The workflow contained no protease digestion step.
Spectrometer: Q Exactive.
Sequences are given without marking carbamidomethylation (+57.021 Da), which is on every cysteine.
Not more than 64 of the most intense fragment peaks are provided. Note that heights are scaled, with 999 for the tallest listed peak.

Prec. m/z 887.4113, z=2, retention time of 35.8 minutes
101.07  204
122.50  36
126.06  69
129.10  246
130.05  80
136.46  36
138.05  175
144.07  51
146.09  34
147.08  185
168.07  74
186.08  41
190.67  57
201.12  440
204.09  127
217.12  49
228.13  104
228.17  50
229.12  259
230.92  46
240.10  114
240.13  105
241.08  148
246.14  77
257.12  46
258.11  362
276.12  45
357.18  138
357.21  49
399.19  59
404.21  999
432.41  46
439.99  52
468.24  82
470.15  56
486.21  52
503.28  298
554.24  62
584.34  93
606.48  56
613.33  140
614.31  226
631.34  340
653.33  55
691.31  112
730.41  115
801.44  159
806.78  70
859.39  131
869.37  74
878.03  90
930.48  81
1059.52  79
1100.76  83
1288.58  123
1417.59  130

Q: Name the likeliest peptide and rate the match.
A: DIQENDEEAVQVKEQ
Certainty: very strong
Lower-ranked matches: nothing close

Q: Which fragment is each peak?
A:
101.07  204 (imm(Q))
122.50  36 (none)
126.06  69 (none)
129.10  246 (none)
130.05  80 (y1-NH3)
136.46  36 (none)
138.05  175 (none)
144.07  51 (none)
146.09  34 (none)
147.08  185 (y1)
168.07  74 (none)
186.08  41 (none)
190.67  57 (none)
201.12  440 (a2)
204.09  127 (none)
217.12  49 (none)
228.13  104 (VQ internal)
228.17  50 (VK internal)
229.12  259 (b2)
230.92  46 (none)
240.10  114 (none)
240.13  105 (none)
241.08  148 (none)
246.14  77 (none)
257.12  46 (none)
258.11  362 (y2-H2O)
276.12  45 (y2)
357.18  138 (b3)
357.21  49 (VKE internal)
399.19  59 (none)
404.21  999 (y3)
432.41  46 (none)
439.99  52 (none)
468.24  82 (none)
470.15  56 (none)
486.21  52 (b4)
503.28  298 (y4)
554.24  62 (none)
584.34  93 (none)
606.48  56 (none)
613.33  140 (y5-H2O)
614.31  226 (y5-NH3)
631.34  340 (y5)
653.33  55 (none)
691.31  112 (none)
730.41  115 (y6)
801.44  159 (y7)
806.78  70 (none)
859.39  131 (none)
869.37  74 (none)
878.03  90 (none)
930.48  81 (y8)
1059.52  79 (y9)
1100.76  83 (none)
1288.58  123 (y11)
1417.59  130 (none)

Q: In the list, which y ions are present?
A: y1, y2, y3, y4, y5, y6, y7, y8, y9 and y11.